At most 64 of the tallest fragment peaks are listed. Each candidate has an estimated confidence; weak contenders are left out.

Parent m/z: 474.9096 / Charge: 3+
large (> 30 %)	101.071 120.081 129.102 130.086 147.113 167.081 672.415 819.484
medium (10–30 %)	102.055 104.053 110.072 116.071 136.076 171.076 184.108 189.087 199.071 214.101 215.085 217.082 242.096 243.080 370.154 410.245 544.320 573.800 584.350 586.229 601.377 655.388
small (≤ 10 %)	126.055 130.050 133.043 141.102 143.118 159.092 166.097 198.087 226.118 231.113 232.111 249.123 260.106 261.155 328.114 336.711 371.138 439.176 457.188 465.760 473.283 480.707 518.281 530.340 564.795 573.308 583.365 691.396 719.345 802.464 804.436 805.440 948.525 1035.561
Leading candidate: QMQSEFAARLNK, very high
Mods: none | Formula: C60H99N19O19S | Theoretical neutral mass: 1421.7085 Da | Precursor error: -1.1 ppm | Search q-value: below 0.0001 | Protein: Golgin subfamily A member 5 (Golga5, Q9QYE6) | Measured neutral mass: 1421.707 Da | Order not fixed by the main ion series: Q1-M2, R9-L10
Assigned peaks:
mz,ion
101.071,a1
102.055,imm E
104.053,imm M
120.081,imm F
129.102,y1-H2O
130.086,y1-NH3
147.113,y1
189.087,SE-CO internal
199.071,SE-H2O internal
217.082,SE internal
232.111,a2
242.096,b2-H2O
243.080,b2-NH3
260.106,b2
261.155,y2
336.711,y6^2
370.154,b3-H2O
371.138,b3-NH3
410.245,y7^2
457.188,b4-H2O
465.760,y8-H2O^2
518.281,y9^2
530.340,y4
573.308,y10-H2O^2
573.800,y10-NH3^2
584.350,y5-NH3
586.229,b5-H2O
601.377,y5
655.388,y6-NH3
672.415,y6
802.464,y7-NH3
819.484,y7
948.525,y8
1035.561,y9

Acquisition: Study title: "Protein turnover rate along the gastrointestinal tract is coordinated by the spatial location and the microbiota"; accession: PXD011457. Organism of origin: Mus musculus. Sample details: fraction: SAX fraction pH 11. Proteins were digested with trypsin. Spectra were acquired by HCD fragmentation.